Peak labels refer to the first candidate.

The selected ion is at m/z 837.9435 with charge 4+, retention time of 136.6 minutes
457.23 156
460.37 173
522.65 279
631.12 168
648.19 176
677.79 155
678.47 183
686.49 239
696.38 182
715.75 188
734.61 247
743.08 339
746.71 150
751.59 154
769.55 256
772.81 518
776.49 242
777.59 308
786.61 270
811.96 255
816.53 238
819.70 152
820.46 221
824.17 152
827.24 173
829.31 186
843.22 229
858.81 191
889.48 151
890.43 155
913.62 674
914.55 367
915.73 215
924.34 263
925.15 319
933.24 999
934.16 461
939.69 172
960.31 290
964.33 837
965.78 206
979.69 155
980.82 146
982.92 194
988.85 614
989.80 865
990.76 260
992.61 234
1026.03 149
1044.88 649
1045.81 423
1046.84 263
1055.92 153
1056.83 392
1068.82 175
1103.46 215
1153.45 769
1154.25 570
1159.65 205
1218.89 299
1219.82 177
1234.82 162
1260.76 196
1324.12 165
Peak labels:
y4: 460.37
y7 +IKD: 816.53
y8 +P: 913.62
y10 +DM: 1159.65
y11 +T: 1260.76
y14++ +AGL: 751.59
y16++ +IY: 889.48
y17++ +S: 933.24
y18++ +I: 989.80
y20++ +NL: 1103.46
y24+++: 858.81
b5: 648.19
b6 +K: 776.49
b13++: 743.08
b14++ +S: 786.61
b15++ +I: 843.22
b17++ +YA: 960.31
b18++ +G: 988.85
b22++: 1218.89
b24++ +PI: 1324.12
b18-H2O++: 979.69
y11++ or b5-NH3: 631.12
b12++ or y6-NH3: 686.49
b21++ or y21++: 1153.45
y8 iso1: 914.55
Putative IDs:
#1 FDRDNKPGITNLISIYAGLTDMPIKDIEAK: 99%
Modified residues: none
Molecular formula: C149H242N38O47S
Monoisotopic mass: 3347.7435 Da
Explained intensity: 45%
Cleavages seen: 16 of 29
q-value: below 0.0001
Order not fixed by the main ion series: F1-N5, P7-T10, N11-L12, D21-M22, K25-D26, I27-K30

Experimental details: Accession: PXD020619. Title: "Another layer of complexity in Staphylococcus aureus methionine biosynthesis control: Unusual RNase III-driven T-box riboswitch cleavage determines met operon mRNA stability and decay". The sample derives from Staphylococcus aureus subsp. aureus str. Newman. Sample conditions: strain: Newman; material: cells; medium: chemically defined medium without methionine; treatment: methionine addition after methionine deprivation; dose: 10 mM methionine; time: 240 min after methionine addition; method: Orbitrap Elite, label-free. The peptides result from digestion with trypsin. Peptide fragmentation: CID. Fragment masses are of low resolution, good to about 0.5 m/z.